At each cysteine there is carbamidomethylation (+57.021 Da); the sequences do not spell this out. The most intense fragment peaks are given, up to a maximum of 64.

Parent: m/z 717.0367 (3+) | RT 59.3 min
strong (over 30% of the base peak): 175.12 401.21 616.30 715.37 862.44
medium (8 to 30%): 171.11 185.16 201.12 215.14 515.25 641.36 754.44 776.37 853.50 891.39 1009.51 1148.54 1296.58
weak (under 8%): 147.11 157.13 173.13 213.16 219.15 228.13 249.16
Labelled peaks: y1 = 175.12, y3 = 401.21, y4 = 515.25, y5 = 616.30, y6 = 715.37, y7 = 862.44, y8 = 1009.51, y11 = 1296.58, b2 = 171.11, b6 = 641.36, b7 = 754.44, b8 = 853.50, internal VT-28 = 173.13, internal LV-28 = 185.16, internal VT = 201.12, internal LV = 213.16, internal VQ = 228.13
Proposed peptide: IGDKVQLVGDDFFVTNPER (prob. 50%) or IGDKVQIVGDDFFVTNPER (prob. 50%)
Measured neutral mass: 2148.088 Da

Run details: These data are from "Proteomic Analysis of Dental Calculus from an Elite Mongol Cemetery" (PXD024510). Experimental condition: organism: Homo sapiens; material: dental calculus (archaeological); extract: SP3 protein extraction, trypsin digest. Peptides were produced with trypsin as the protease. Note that the instrument was Q Exactive.